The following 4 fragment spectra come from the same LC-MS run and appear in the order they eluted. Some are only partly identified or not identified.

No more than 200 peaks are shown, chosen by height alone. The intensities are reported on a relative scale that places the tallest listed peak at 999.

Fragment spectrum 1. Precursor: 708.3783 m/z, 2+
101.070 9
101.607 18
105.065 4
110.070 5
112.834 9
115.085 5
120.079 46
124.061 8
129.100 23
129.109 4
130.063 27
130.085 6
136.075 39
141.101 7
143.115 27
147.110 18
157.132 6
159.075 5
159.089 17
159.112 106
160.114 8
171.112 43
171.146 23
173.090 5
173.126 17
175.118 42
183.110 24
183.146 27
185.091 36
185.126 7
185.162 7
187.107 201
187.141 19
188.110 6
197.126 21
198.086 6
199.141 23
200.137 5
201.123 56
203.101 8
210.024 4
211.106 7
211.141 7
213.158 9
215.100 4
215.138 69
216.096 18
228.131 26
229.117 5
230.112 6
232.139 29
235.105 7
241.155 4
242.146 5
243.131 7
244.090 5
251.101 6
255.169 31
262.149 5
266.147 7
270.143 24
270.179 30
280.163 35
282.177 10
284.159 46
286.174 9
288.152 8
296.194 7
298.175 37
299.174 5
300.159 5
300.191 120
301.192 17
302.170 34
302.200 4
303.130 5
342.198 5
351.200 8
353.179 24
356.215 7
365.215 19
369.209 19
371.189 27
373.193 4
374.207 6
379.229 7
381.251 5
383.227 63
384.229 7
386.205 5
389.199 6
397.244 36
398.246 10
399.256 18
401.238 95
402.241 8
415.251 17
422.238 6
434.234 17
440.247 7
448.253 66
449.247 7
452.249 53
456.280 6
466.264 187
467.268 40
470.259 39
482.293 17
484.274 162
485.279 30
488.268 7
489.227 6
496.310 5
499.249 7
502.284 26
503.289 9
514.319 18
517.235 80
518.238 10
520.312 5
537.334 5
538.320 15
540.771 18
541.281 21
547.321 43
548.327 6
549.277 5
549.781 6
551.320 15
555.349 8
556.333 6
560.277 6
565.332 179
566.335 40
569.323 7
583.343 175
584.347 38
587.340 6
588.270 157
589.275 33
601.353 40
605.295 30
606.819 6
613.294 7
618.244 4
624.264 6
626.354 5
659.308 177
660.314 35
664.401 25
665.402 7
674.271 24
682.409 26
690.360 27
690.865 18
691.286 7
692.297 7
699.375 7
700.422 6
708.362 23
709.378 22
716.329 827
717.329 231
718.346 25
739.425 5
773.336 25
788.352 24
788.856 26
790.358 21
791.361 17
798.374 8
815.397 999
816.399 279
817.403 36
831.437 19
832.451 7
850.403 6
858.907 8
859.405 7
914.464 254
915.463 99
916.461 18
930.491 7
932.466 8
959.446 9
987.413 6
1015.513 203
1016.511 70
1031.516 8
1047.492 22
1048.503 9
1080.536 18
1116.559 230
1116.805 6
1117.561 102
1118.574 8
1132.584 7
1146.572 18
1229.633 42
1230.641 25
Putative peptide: SVITTVVGAAD[Dehydrated]SASR
Match probability: 0.40
Runners-up: SVITTVVGAADS[Dehydrated]ASR (confidence 0.25); SVITTVVGAADSAS[Dehydrated]R (confidence 0.25)
The peaks do not settle the modification site.
Neutral mass: 1414.742 Da
Interpreted peaks under the best match: int. SA (159.075) | a2 (159.112) | a2 isotope (160.114) | int. VV-CO (171.146) | int. TV-CO (173.126) | y1 (175.118) | int. TV-H2O (183.110) | int. TT-H2O (185.091) | int. VI-CO (185.162) | b2 (187.107) | int. IT-CO (187.141) | b2 isotope (188.110) | int. IT-H2O (197.126) | int. VV (199.141) | int. TV (201.123) | int. TT (203.101) | int. VI (213.158) | int. IT (215.138) | int. VGA (228.131) | y2 (262.149) | b3-H2O (282.177) | int. TTV-H2O (284.159) | b3 (300.191) | b3 isotope (301.192) | int. TTV (302.170) | b4-H2O (383.227) | b4-H2O isotope (384.229) | b4 (401.238) | b4 isotope (402.241) | int. VITT (415.251) | b5-H2O (484.274) | b5-H2O isotope (485.279) | b5 (502.284) | b5 isotope (503.289) | y5 (517.235) | y5 isotope (518.238) | y12-H2O++ (549.781) | b6-H2O (583.343) | b6-H2O isotope (584.347) | y6 (588.270) | y6 isotope (589.275) | b6 (601.353) | y7 (659.308) | y7 isotope (660.314) | b7-H2O (682.409) | precursor-H2O++ (699.375) | b7 (700.422) | y8 (716.329) | y8 isotope (717.329) | b8-H2O (739.425) | y9-NH3 (798.374) | y9 (815.397) | y9 isotope (816.399) | y9 2nd isotope (817.403) | y10 (914.464) | y10 isotope (915.463) | y10 2nd isotope (916.461) | y11 (1015.513) | y11 isotope (1016.511) | y12 (1116.559) | y12 isotope (1117.561) | y12 2nd isotope (1118.574) | y13 (1229.633) | y13 isotope (1230.641)

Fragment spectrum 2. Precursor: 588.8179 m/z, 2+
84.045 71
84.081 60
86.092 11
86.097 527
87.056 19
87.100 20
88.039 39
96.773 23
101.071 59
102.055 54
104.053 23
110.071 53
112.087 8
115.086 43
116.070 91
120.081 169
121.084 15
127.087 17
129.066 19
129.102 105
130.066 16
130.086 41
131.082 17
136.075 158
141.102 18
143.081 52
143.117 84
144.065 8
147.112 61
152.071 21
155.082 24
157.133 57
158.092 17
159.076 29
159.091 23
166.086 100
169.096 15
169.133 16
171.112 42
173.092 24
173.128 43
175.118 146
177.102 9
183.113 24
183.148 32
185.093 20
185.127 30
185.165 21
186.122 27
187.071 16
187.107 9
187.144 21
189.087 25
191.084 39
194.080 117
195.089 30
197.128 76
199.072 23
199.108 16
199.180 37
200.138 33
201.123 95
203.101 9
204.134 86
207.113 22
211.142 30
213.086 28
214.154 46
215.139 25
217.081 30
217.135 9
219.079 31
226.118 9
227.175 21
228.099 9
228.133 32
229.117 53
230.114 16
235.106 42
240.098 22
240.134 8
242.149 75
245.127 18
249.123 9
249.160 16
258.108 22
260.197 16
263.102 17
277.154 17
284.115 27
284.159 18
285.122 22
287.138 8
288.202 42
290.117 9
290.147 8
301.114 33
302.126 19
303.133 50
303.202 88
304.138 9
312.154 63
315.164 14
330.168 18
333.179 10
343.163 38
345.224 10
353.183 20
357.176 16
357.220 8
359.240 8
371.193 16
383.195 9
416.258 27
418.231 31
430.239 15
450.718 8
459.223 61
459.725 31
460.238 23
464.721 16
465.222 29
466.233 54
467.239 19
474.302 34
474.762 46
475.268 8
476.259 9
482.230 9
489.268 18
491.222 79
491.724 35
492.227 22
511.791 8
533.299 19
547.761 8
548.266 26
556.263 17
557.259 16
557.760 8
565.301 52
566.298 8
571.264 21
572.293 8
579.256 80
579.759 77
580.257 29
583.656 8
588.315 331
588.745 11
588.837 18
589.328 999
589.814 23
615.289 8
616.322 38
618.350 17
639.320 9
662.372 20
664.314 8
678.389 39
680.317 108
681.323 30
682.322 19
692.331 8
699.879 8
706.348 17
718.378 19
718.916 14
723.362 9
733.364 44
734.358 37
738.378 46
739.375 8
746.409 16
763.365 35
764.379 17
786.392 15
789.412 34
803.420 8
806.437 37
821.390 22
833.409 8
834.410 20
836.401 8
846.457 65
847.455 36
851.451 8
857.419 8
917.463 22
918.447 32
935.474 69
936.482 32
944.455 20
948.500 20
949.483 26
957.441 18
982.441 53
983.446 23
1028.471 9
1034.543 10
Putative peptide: AAVEQLFDVK[Carbamidomethyl]
Match probability: 0.40
Runners-up: AAVEQLFD[Carbamidomethyl]VK (confidence 0.10)
The peaks do not settle the modification site.
Neutral mass: 1175.621 Da
Interpreted peaks under the best match: immonium E-H2O (84.045) | immonium L/I (86.097) | immonium L/I isotope (87.100) | immonium D (88.039) | immonium Q (101.071) | immonium E (102.055) | a2 (115.086) | immonium F (120.081) | immonium F isotope (121.084) | b2 (143.081) | y1-H2O (186.122) | y1-NH3 (187.107) | y1 (204.134) | a3 (214.154) | b3 (242.149) | y2 (303.202) | b4-H2O (353.183) | int. VEQ (357.176) | b4 (371.193) | y3 (418.231) | y4-NH3 (548.266) | y4 (565.301) | y6-NH3 (789.412) | y6 (806.437) | y7-H2O (917.463) | y7-NH3 (918.447) | y7 (935.474) | y7 isotope (936.482) | y8 (1034.543)

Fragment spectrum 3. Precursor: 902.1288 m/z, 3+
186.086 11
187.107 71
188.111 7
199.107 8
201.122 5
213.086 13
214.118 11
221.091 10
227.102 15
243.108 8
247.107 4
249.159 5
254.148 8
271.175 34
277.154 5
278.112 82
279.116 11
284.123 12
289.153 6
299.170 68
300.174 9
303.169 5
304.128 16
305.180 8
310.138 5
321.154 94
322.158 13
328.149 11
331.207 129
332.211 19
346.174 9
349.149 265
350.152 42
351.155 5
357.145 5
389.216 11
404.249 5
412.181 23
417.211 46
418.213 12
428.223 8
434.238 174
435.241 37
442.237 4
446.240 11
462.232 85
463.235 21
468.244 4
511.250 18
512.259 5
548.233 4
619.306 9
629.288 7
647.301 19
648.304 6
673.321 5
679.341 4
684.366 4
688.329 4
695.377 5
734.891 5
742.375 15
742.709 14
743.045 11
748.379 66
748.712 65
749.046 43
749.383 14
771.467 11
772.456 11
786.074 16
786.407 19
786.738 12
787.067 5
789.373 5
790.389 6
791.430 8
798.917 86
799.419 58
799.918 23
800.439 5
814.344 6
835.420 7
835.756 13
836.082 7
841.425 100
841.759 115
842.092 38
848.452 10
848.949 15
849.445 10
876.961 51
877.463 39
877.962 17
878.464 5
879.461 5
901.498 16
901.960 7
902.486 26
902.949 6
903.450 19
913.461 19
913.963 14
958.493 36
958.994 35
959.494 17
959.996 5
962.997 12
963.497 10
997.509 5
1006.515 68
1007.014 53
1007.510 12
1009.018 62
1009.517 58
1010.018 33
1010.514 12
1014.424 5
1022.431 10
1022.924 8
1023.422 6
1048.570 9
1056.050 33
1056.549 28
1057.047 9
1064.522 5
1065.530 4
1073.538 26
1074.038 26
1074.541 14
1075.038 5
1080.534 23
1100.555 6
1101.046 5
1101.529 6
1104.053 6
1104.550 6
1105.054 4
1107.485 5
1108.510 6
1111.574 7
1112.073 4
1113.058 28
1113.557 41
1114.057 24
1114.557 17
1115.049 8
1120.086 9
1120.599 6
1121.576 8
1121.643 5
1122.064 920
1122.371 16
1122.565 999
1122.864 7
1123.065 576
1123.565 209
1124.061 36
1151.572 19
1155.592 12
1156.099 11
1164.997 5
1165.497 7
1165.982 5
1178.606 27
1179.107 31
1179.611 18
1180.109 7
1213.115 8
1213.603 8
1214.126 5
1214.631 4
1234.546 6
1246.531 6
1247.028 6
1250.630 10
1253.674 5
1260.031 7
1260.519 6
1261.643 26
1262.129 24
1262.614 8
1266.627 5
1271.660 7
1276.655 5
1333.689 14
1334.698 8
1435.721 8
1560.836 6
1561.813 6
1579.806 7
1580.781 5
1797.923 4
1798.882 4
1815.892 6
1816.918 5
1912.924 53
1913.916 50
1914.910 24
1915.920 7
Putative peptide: YGGAIPETYGVPVEEIQEGIRN[Deamidated]GVR
Match probability: 0.85
Calculated mass: 2703.3504 Da
Error: +5.2 ppm
Neutral mass: 2703.365 Da
Interpreted peaks: int. GGA (186.086) | int. PE-CO (199.107) | b2 (221.091) | int. PE (227.102) | int. GVP (254.148) | b3 (278.112) | b3 isotope (279.116) | int. GGAI (299.170) | int. GGAI isotope (300.174) | int. PET-H2O (310.138) | a4 (321.154) | a4 isotope (322.158) | int. PET (328.149) | y3 (331.207) | y3 isotope (332.211) | b4 (349.149) | b4 isotope (350.152) | b4 2nd isotope (351.155) | int. YGVP (417.211) | int. YGVP isotope (418.213) | y4-H2O (428.223) | a5 (434.238) | a5 isotope (435.241) | y8-H2O++ (442.237) | b5 (462.232) | b5 isotope (463.235) | int. PETYG (548.233) | int. PETYGV (647.301) | int. PETYGV isotope (648.304) | b7 (688.329) | b8 (789.373) | y14++ (798.917) | y14++ isotope (799.419) | y14++ 2nd isotope (799.918) | y15++ (848.452) | y15++ isotope (848.949) | y15++ 2nd isotope (849.445) | y16++ (876.961) | y16++ isotope (877.463) | y16++ 2nd isotope (877.962) | y16++ 3rd isotope (878.464) | y17++ (958.493) | y17++ isotope (958.994) | y17++ 2nd isotope (959.494) | y17++ 3rd isotope (959.996) | y18++ (1009.018) | y18++ isotope (1009.517) | y18++ 2nd isotope (1010.018) | y18++ 3rd isotope (1010.514) | y19++ (1073.538) | y19++ isotope (1074.038) | y19++ 2nd isotope (1074.541) | y19++ 3rd isotope (1075.038) | y20-H2O++ (1113.058) | y20-H2O++ isotope (1113.557) | y20-H2O++ 2nd isotope (1114.057) | y20-H2O++ 3rd isotope (1114.557) | y20++ (1122.064) | y20++ isotope (1122.565) | y20++ 2nd isotope (1123.065) | y20++ 3rd isotope (1123.565) | y21++ (1178.606) | y21++ isotope (1179.107) | y21++ 2nd isotope (1179.611) | y21++ 3rd isotope (1180.109) | y24-H2O++ (1262.129) | y11 (1271.660) | y14-NH3 (1579.806)

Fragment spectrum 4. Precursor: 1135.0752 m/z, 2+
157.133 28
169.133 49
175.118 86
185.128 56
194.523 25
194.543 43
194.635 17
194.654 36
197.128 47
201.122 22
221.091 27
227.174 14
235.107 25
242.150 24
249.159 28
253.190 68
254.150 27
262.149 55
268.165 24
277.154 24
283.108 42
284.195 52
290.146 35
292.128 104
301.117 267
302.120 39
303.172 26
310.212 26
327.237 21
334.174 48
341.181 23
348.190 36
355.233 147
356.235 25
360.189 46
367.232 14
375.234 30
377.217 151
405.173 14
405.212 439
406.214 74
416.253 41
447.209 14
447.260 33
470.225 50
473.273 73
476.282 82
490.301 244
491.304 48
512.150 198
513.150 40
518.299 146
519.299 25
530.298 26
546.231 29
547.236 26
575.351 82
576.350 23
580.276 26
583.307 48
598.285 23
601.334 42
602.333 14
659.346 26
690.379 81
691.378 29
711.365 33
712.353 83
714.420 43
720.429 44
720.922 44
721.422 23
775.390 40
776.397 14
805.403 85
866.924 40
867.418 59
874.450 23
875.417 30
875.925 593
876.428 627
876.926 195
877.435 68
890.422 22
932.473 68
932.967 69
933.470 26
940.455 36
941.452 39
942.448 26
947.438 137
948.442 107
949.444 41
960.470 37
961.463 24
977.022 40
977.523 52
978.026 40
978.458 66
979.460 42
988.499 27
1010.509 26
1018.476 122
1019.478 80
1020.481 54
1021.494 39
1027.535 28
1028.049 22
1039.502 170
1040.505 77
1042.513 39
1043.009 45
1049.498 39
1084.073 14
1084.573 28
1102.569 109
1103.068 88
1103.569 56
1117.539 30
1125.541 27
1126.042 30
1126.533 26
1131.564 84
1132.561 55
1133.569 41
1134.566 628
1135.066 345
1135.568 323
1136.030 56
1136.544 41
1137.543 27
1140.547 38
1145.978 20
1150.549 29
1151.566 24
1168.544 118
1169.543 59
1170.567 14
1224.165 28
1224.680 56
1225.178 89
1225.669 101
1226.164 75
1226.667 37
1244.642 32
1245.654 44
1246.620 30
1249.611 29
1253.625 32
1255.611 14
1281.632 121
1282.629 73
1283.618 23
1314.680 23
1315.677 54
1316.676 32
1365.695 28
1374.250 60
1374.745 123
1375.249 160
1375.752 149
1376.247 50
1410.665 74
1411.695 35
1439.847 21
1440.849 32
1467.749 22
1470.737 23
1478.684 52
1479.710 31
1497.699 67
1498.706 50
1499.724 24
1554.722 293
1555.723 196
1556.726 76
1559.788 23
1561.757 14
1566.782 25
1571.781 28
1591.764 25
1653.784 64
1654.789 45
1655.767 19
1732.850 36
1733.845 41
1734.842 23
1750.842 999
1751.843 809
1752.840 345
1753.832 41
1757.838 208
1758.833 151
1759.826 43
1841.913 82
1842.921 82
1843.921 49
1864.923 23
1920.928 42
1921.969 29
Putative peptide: IAYGLPVGSELEYADDVTLSR as its M+1 isotope
Match probability: 0.99
Calculated mass: 2267.1321 Da
Neutral mass: 2268.136 Da (M+1 peak)
Interpreted peaks: a2 (157.133) | int. PV-CO (169.133) | y1 (175.118) | b2 (185.128) | int. PV (197.128) | int. VT (201.122) | int. YG (221.091) | int. AY (235.107) | int. PVG (254.150) | y2 (262.149) | int. GLP (268.165) | int. AYG (292.128) | int. LPV (310.212) | int. YGL (334.174) | int. PVGS (341.181) | b3 (348.190) | int. GLPV (367.232) | y3 (375.234) | a4 (377.217) | b4 (405.212) | b4 isotope (406.214) | int. PVGSE (470.225) | y4 (476.282) | a5 (490.301) | a5 isotope (491.304) | b5 (518.299) | b5 isotope (519.299) | y5 (575.351) | y5 isotope (576.350) | int. PVGSEL (583.307) | y6 (690.379) | y6 isotope (691.378) | b7 (714.420) | y7 (805.403) | y16-H2O++ (866.924) | y16-NH3++ (867.418) | y16++ (875.925) | y16++ isotope (876.428) | y16++ 2nd isotope (876.926) | y16++ 3rd isotope (877.435) | y17++ (932.473) | y17++ isotope (932.967) | y17++ 2nd isotope (933.470) | y9 (1039.502) | y9 isotope (1040.505) | y19++ (1042.513) | y19++ isotope (1043.009) | precursor++ (1134.566) | precursor++ isotope (1135.066) | precursor++ 2nd isotope (1135.568) | y10-H2O (1150.549) | y10 (1168.544) | y10 isotope (1169.543) | y11 (1281.632) | y11 isotope (1282.629) | y12 (1410.665) | y13-H2O (1479.710) | y13 (1497.699) | y13 isotope (1498.706) | y14 (1554.722) | y14 isotope (1555.723) | y14 2nd isotope (1556.726) | y15 (1653.784) | y15 isotope (1654.789) | y16-H2O (1732.850) | y16-H2O isotope (1733.845) | y16-H2O 2nd isotope (1734.842) | y16 (1750.842) | y16 isotope (1751.843) | y16 2nd isotope (1752.840) | y16 3rd isotope (1753.832) | y18 (1920.928)

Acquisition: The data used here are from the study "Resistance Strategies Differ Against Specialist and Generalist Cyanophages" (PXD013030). Sample details: organism: Synechococcus; treatment: cyanophage infection. For digestion, trypsin was used. Precursors were fragmented using HCD; instrument: Q Exactive.